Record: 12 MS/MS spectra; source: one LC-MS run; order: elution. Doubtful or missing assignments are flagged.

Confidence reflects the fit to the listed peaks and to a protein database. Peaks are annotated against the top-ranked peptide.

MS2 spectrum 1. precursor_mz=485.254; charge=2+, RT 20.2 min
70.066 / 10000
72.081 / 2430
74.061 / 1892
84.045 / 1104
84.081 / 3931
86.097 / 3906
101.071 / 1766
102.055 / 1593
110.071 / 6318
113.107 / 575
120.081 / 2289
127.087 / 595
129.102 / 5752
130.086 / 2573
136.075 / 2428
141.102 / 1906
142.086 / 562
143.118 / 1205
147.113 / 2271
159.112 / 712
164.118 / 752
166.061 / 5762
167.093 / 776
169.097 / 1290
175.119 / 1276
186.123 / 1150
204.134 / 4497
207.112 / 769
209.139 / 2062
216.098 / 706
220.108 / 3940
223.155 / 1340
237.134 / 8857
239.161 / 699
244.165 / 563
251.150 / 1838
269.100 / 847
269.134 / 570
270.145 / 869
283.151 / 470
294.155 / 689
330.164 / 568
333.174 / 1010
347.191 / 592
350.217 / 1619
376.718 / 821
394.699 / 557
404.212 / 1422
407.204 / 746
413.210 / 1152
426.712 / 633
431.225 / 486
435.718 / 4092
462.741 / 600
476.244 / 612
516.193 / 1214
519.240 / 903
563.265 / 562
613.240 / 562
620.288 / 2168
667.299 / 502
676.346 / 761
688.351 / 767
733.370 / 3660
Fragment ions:
147.11 y1 +K
333.17 y2 +E(cam)
404.21 y3 +A
519.24 y4 +D
620.29 y5 +T
733.37 y6 +L
435.72 y7²⁺ +H
237.13 b2 +VH
350.22 b3 +L
129.10 y1-H2O
130.09 y1-NH3
426.71 y7-H2O²⁺
209.14 a2
476.24 p-H2O²⁺
330.16 internal LTD
72.08 immonium V
74.06 immonium T
84.08 immonium K-NH3
86.10 immonium L/I
110.07 immonium H
Hits:
  VHLTDAE(cam)K	0.65
  VHLTD(cam)AEK	0.05
The site of the modification is ambiguous.
Neutral mass: 968.493 Da

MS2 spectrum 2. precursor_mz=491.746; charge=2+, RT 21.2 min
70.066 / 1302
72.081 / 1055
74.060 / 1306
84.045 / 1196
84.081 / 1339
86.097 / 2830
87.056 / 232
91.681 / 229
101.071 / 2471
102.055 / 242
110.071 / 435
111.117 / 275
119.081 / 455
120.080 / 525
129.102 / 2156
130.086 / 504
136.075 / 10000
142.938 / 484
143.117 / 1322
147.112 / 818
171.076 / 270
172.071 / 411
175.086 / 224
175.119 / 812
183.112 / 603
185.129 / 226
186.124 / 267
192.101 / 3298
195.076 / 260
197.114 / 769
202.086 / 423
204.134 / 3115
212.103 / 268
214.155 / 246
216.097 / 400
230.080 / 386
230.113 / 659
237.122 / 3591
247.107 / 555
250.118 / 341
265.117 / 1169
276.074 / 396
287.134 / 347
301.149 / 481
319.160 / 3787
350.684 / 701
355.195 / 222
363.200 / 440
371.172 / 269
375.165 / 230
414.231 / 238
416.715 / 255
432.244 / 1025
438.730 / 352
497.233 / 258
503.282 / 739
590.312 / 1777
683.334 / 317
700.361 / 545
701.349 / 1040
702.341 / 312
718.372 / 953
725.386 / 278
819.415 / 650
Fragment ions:
147.11 y1 +K
204.13 y2 +G
319.16 y3 +N(deam)
432.24 y4 +L
503.28 y5 +A
590.31 y6 +S
718.37 y7 +Q
819.42 y8 +T
265.12 b2 +YT
129.10 y1-H2O
130.09 y1-NH3
186.12 y2-H2O
301.15 y3-H2O
414.23 y4-H2O
700.36 y7-H2O
701.35 y7-NH3
350.68 y7-H2O²⁺
247.11 b2-H2O
375.17 b3-H2O
237.12 a2
185.13 internal AL
212.10 internal TQ-H2O
216.10 internal QS
230.11 internal TQ
287.13 internal QSA
74.06 immonium T
84.05 immonium Q-NH3
84.08 immonium K-NH3
86.10 immonium L/I
101.07 immonium Q
136.08 immonium Y
Hits:
  YTQSALN(deam)GK	0.99
Calculated monoisotopic mass: 981.4767 Da
Cleavages seen: 8 of 8
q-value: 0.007
Neutral mass: 981.477 Da
Order not shown by the fragments: none

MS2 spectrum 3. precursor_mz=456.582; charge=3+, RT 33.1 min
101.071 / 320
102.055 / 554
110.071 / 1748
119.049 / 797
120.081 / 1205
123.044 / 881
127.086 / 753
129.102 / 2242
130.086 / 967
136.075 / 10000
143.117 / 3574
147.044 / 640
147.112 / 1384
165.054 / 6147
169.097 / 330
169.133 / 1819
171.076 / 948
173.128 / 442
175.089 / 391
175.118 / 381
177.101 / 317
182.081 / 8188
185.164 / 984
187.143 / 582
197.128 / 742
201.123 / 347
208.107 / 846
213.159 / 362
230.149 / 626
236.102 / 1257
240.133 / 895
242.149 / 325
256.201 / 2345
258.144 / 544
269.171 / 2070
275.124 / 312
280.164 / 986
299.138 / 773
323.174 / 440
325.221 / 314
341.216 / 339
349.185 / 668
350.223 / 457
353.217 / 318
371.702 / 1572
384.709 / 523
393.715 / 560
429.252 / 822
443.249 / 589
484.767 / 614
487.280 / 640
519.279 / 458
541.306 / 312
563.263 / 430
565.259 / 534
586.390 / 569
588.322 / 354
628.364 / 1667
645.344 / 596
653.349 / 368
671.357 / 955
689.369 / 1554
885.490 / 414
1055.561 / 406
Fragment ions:
182.08 y1 +Y
213.16 b2 +VI
487.28 b4 +HH
588.32 b5 +T
689.37 b6 +T
393.72 b7²⁺ +P
885.49 b8 +V
443.25 b8²⁺
671.36 b6-H2O
384.71 b7-H2O²⁺
484.77 b9-H2O²⁺
1055.56 b10-H2O
185.16 a2
110.07 immonium H
136.08 immonium Y
Hits:
  VIHHTTPVTSLY	0.99
Calculated monoisotopic mass: 1366.7245 Da
Cleavages seen: 7 of 11
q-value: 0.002
Neutral mass: 1366.724 Da
Peptide ends: one end was not made by the enzyme
Order not shown by the fragments: V1-I2, T9-L11

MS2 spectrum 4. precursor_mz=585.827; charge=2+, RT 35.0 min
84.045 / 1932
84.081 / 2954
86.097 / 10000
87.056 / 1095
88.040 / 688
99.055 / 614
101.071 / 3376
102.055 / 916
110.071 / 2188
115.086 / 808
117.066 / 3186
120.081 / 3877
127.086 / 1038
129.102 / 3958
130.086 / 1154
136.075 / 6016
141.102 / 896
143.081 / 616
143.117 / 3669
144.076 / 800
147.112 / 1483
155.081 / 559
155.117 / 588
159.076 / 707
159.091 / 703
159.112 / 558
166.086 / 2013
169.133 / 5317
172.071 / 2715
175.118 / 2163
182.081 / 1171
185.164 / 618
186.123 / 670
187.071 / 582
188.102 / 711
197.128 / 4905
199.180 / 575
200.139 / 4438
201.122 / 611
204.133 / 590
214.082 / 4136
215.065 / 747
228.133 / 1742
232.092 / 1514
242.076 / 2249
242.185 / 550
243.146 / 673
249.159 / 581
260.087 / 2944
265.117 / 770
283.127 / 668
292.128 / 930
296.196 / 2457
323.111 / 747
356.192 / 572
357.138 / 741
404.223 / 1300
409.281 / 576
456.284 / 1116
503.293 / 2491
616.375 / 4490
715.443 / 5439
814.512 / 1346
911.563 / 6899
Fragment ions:
175.12 y1 +R
404.22 y4 +SAA
503.29 y5 +V
616.38 y6 +I
715.44 y7 +V
814.51 y8 +V
911.56 y9 +P
456.28 y9²⁺
260.09 b2 +(cam)-SD
357.14 b3 +P
243.15 y5-H2O²⁺
242.08 b2-H2O
117.07 a1
232.09 a2
296.20 internal PVV
409.28 internal PVVI
86.10 immonium L/I
88.04 immonium D
Hits:
  (cam)-SDPVVIVSAAR	0.70
Neutral mass: 1169.639 Da

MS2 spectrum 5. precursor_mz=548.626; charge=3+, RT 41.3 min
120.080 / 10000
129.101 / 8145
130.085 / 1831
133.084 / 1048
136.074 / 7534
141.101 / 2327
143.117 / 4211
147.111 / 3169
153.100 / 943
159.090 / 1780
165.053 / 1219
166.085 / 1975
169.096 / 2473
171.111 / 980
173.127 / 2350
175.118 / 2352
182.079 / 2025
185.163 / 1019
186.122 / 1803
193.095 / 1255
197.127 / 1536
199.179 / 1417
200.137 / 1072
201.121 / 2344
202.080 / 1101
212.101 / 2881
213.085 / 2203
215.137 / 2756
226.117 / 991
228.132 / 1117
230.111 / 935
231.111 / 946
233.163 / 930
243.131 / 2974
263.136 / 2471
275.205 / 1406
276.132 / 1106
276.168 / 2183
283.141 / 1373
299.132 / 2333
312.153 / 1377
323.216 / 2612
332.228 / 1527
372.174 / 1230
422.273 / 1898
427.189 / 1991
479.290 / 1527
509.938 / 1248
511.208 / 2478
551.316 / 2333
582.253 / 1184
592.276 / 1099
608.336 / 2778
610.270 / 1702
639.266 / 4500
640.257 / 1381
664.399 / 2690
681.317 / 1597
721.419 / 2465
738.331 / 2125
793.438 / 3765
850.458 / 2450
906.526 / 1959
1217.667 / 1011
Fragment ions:
147.11 y1 +K
275.21 y2 +K
422.27 y3 +F
551.32 y4 +E
664.40 y5 +I
793.44 y6 +E
906.53 y7 +L
1217.67 y10 +PDV
226.12 b2 +(cam)-AP
427.19 b4 +NS
639.27 b6 +PD
738.33 b7 +V
129.10 y1-H2O
130.09 y1-NH3
299.13 internal PNS
312.15 internal PDV
372.17 internal EIE
511.21 internal PNSPD
120.08 immonium F
Hits:
  (cam)-APNSPDVLEIEFKK	0.70
Neutral mass: 1642.856 Da

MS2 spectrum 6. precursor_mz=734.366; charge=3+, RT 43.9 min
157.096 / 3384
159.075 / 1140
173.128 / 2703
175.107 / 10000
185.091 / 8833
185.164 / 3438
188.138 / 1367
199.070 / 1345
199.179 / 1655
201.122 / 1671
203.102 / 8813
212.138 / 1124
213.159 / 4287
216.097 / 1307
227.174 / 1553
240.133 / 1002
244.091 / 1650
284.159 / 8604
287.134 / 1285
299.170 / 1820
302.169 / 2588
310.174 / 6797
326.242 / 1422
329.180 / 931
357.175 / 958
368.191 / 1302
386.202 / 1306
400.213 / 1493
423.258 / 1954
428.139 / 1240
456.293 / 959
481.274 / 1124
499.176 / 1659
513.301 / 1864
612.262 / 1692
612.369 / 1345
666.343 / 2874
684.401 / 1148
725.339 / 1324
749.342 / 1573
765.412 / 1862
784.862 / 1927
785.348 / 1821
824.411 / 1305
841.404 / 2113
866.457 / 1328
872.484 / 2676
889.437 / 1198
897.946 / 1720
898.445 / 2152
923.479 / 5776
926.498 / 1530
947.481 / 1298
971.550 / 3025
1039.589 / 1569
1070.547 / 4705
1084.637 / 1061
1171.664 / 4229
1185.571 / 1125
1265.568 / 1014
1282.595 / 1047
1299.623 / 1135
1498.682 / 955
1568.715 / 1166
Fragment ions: no assignments
Hits: no peptide assigned
Neutral mass: 2200.076 Da

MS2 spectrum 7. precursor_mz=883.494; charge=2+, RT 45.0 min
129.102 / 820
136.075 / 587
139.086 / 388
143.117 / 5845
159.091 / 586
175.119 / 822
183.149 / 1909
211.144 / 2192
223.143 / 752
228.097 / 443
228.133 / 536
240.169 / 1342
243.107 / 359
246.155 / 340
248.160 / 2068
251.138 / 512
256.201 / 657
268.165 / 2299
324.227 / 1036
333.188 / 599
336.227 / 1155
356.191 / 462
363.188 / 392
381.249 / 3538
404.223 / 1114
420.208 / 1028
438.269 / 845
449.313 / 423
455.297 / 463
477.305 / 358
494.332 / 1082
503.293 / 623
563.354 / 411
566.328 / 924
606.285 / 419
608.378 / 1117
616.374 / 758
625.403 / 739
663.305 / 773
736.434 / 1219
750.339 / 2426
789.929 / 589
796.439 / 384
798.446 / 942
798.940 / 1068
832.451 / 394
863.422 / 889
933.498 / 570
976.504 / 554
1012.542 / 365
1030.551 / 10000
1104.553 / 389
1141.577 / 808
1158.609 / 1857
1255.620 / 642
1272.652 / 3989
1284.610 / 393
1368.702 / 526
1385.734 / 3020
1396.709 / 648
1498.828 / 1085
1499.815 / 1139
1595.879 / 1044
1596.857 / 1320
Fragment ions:
175.12 y1 +R
246.16 y2 +A
333.19 y3 +S
404.22 y4 +A
503.29 y5 +V
616.37 y6 +I
832.45 y8 +SE
933.50 y9 +T
1030.55 y10 +P
1158.61 y11 +Q
1272.65 y12 +N
1385.73 y13 +L
1498.83 y14 +I
1595.88 y15 +P
798.45 y15²⁺
268.17 b2 +(cam)-LP
381.25 b3 +I
494.33 b4 +L
608.38 b5 +N
736.43 b6 +Q
1012.54 y10-H2O
1141.58 y11-NH3
1255.62 y12-NH3
1368.70 y13-NH3
789.93 y15-NH3²⁺
143.12 a1
240.17 a2
183.15 internal PI-CO
211.14 internal PI
228.13 internal LN
243.11 internal NQ
324.23 internal PIL
356.19 internal LNQ
438.27 internal PILN
566.33 internal PILNQ
798.94 y15²⁺+i
Hits:
  (cam)-LPILNQPTSEIVASAR	0.85
Calculated monoisotopic mass: 1764.9734 Da
Cleavages seen: 14 of 15
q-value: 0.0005
Neutral mass: 1764.973 Da
Order not shown by the fragments: S9-E10

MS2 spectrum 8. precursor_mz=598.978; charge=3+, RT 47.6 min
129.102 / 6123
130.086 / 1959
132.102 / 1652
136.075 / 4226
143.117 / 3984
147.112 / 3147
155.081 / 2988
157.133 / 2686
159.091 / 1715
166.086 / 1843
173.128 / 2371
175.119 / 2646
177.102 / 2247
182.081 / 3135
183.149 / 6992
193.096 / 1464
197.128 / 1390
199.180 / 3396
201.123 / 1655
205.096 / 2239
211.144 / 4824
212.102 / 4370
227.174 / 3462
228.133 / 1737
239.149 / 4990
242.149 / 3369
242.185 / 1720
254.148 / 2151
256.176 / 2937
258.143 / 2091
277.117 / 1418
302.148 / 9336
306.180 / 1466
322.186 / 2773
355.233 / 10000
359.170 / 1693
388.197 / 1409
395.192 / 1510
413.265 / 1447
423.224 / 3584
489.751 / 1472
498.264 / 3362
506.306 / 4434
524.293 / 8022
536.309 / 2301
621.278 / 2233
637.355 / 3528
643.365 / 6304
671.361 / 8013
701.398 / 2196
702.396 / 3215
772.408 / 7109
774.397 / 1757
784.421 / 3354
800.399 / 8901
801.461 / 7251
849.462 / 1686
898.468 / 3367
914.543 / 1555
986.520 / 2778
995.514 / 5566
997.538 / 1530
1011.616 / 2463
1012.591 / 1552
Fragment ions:
147.11 y1 +K
423.22 y3 +FE
536.31 y4 +L
637.36 y5 +T
784.42 y6 +F
898.47 y7 +N
995.51 y8 +P
498.26 y8²⁺
256.18 b2 +VR
524.29 b6
671.36 b7 +F
800.40 b8 +E
129.10 y1-H2O
130.09 y1-NH3
258.14 y2-H2O
489.75 y8-NH3²⁺
239.15 b2-NH3
643.37 a7
772.41 a8
212.10 internal PGG
359.17 internal PNF
Hits:
  VRPGGGFEPNFTLFEK	0.99
Calculated monoisotopic mass: 1793.9101 Da
Cleavages seen: 10 of 15
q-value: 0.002
Neutral mass: 1793.912 Da
Peptide ends: one end was not made by the enzyme
Order not shown by the fragments: V1-R2, P3-G6, F14-E15

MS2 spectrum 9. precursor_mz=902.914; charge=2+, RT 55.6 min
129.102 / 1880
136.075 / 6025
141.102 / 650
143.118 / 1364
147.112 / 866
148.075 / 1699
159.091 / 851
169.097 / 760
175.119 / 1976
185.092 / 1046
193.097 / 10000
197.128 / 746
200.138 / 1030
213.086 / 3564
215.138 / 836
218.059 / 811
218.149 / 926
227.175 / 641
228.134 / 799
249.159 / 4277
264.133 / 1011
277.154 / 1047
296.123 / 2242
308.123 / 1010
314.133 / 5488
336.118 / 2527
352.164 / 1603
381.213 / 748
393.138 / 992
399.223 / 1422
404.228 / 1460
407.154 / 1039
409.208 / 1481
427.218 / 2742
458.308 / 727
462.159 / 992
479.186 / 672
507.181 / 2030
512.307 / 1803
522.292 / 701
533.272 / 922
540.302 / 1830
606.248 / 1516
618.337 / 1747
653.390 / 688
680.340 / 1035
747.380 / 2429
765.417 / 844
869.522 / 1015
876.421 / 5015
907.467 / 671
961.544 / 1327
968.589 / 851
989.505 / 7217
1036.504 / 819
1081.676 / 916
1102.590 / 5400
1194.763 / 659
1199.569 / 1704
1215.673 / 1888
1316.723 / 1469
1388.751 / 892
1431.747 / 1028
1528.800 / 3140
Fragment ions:
147.11 y1 +K
218.15 y2 +A
404.23 y3 +W
533.27 y4 +E
680.34 y5 +F
907.47 y7 +NL
1036.50 y8 +E
1199.57 y9 +Y
336.12 b2 +(cam)-YD
393.14 b3 +G
507.18 b4 +N
606.25 b5 +V
129.10 y1-H2O
200.14 y2-H2O
193.10 a1
308.12 a2
479.19 a4
407.15 internal YEN
136.08 immonium Y
159.09 immonium W
Hits:
  (cam)-YDGNVYENLFEWAK	0.75
Neutral mass: 1803.813 Da

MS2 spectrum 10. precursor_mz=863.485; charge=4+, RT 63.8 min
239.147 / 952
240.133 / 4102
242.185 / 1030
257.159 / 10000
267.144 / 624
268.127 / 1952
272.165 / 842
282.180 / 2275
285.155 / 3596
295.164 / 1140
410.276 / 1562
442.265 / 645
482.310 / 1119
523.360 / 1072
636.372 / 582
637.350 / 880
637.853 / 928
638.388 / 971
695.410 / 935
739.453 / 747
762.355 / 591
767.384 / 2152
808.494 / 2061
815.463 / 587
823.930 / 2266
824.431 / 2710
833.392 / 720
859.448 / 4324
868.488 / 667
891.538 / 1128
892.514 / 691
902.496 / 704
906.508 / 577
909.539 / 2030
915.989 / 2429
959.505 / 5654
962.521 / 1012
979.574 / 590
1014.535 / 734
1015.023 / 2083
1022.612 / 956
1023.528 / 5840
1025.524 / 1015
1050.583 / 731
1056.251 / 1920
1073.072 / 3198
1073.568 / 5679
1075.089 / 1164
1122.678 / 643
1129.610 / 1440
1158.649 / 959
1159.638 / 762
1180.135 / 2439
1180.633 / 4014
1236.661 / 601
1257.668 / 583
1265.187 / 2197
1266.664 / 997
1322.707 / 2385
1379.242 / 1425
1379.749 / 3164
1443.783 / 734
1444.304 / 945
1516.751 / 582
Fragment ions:
482.31 y4
739.45 y6 +TR
868.49 y7 +E
637.35 y10²⁺ +YLE
767.38 y12²⁺ +ME
823.93 y13²⁺ +I
859.45 y14²⁺ +A
915.99 y15²⁺ +L
959.51 y16²⁺ +S
1023.53 y17²⁺ +Q
1073.07 y18²⁺ +V
1129.61 y19²⁺ +I
1180.14 y20²⁺ +T
1236.66 y21²⁺ +I
1265.19 y22²⁺ +G
1322.71 y23²⁺ +D
1379.24 y24²⁺ +I
962.52 y25³⁺ +K
1056.25 y28³⁺ +PAL
285.16 b2 +(cam)-QV
1516.75 y12-NH3
1014.54 y17-H2O²⁺
1015.02 y17-NH3²⁺
267.14 b2-H2O
268.13 b2-NH3
257.16 a2
242.19 internal LK
282.18 internal PAL
410.28 internal PALK
442.27 internal TIVQ
523.36 internal PALKI
638.39 internal PALKID
637.85 y10²⁺+i
824.43 y13²⁺+i
1073.57 y18²⁺+i
1180.63 y20²⁺+i
1379.75 y24²⁺+i
Hits:
  (cam)-QVPALKIDGITIVQSLAIMEYLEETRPIPR	0.30
Neutral mass: 3449.911 Da

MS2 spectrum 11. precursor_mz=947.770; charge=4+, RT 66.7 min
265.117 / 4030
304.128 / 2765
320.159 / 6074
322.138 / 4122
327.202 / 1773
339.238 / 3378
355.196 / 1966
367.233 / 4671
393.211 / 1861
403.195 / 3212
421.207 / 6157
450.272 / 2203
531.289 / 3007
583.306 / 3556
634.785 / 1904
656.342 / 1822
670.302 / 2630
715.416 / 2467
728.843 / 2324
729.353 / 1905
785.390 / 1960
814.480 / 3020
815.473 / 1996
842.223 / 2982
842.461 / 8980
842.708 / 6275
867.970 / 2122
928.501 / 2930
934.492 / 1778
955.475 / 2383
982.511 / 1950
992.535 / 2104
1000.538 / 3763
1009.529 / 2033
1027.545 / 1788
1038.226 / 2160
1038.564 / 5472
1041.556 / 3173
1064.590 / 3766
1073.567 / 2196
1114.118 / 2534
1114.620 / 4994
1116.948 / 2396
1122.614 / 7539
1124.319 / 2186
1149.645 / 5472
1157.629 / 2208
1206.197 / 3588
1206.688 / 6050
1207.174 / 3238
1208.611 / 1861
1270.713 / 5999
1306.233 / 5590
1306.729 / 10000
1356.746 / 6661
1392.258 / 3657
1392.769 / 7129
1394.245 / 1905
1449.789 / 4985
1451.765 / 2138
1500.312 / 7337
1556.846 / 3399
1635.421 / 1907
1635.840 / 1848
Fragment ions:
1064.59 y18²⁺
1114.12 y19²⁺ +V
1149.65 y20²⁺ +A
1206.20 y21²⁺ +L
1270.71 y22²⁺ +E
1306.23 y23²⁺ +A
1356.75 y24²⁺ +T
1392.26 y25²⁺ +A
928.50 y25³⁺
1449.79 y26²⁺ +D
1500.31 y27²⁺ +T
1000.54 y27³⁺
1556.85 y28²⁺ +L
1038.23 y28³⁺
1122.61 y31³⁺ +PGV
320.16 b3 +VGY
421.21 b4 +T
842.46 y14-H2O²⁺
403.20 b4-H2O
656.34 b7-H2O
393.21 a4
265.12 internal YT
304.13 internal GYT-H2O
322.14 internal GYT
355.20 internal TPGV
367.23 internal PGVL
583.31 internal PGVLTD
1038.56 y28³⁺+i
1114.62 y19²⁺+i
1306.73 y23²⁺+i
1392.77 y25²⁺+i
Hits:
  VGYTPGVLTDATAELAVSLLLTTC(cam)RRLPEAIEEVK isolated at M+2	0.90
Calculated monoisotopic mass: 3785.0285 Da
Cleavages seen: 13 of 34
Neutral mass: 3787.051 Da (M+2 peak)
Order not shown by the fragments: V1-Y3, P5-V7, S18-K35

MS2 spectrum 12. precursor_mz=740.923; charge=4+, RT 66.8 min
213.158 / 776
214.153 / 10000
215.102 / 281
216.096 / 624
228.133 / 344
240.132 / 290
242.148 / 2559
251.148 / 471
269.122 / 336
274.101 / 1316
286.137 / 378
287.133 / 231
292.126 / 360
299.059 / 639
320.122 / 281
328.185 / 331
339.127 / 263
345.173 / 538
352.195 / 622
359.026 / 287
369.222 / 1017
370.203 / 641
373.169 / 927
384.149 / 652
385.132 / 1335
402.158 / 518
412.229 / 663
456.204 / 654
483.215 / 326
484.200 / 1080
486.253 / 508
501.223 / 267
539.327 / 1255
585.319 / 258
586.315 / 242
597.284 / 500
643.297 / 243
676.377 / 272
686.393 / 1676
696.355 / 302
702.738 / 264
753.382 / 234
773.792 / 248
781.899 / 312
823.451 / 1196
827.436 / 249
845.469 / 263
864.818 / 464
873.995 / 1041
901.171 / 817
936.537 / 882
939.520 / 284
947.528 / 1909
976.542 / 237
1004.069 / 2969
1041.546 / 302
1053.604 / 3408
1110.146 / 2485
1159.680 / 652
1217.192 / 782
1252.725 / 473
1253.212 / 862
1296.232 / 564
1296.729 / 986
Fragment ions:
369.22 y3 +PPR
539.33 y5 +GL
686.39 y6 +F
823.45 y7 +H
412.23 y7²⁺
936.54 y8 +L
874.00 y15²⁺
947.53 y16²⁺ +F
1004.07 y17²⁺ +L
1053.60 y18²⁺ +V
702.74 y18³⁺
1110.15 y19²⁺ +I
1159.68 y20²⁺ +V
1217.19 y21²⁺ +D
1296.23 y23²⁺ +SA
242.15 b2 +(cam)-AL
370.20 b3 +Q
643.30 b6 +SAD
1296.73 b23²⁺
864.82 b23³⁺
352.20 b3-H2O
214.15 a2
213.16 internal VI
215.10 internal DV
216.10 internal QS
228.13 internal LN
251.15 internal LH
269.12 internal QSA-H2O
274.10 internal SAD
286.14 internal ADV
287.13 internal QSA
328.19 internal DVI
373.17 internal SADV
402.16 internal QSAD
Hits:
  (cam)-ALQSADVIVLFGARLNWILHFGLPPR	0.60
Neutral mass: 2959.663 Da

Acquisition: Digestion: trypsin. The data were collected using HCD fragmentation.